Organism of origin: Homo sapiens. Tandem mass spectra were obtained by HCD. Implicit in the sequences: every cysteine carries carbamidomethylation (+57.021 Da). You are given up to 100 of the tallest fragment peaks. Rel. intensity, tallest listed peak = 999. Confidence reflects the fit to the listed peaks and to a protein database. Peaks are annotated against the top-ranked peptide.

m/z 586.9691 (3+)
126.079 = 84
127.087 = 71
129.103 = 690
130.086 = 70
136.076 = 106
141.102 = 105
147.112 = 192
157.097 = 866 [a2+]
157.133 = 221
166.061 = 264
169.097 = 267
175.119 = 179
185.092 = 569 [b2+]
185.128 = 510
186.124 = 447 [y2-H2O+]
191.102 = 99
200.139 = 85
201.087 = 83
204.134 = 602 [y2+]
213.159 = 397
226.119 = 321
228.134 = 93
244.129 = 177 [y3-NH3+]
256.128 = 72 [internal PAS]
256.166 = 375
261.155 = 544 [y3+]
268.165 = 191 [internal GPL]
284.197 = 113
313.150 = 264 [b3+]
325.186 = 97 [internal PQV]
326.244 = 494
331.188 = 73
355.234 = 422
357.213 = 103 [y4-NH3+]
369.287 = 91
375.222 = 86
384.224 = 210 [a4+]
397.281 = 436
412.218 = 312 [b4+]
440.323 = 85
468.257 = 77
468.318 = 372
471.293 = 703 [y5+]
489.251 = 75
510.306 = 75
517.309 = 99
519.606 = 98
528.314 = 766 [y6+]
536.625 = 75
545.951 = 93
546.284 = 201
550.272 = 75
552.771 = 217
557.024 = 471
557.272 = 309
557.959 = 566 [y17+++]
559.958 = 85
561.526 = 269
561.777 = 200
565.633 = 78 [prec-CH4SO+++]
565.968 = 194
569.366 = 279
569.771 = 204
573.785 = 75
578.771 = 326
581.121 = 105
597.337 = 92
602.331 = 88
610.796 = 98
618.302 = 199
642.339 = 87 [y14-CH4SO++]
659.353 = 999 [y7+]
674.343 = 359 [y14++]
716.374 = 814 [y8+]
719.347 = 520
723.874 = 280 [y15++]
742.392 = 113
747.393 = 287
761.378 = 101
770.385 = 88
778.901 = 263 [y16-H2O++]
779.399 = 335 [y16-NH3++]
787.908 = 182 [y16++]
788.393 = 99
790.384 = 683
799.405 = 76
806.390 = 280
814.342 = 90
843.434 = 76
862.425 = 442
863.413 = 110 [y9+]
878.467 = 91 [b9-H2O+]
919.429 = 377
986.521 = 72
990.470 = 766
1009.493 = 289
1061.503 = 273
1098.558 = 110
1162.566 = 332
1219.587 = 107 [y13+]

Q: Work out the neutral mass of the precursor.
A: Taking the proton mass 1.00728 off the m/z and then multiplying by 3 gives 1757.885 Da.

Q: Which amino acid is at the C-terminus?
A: Glycine (G).

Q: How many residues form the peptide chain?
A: The peptide is 18 residues long.

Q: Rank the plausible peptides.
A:
1) SPQVKPASTM[Oxidation]GMGPLGKG | firm, 99%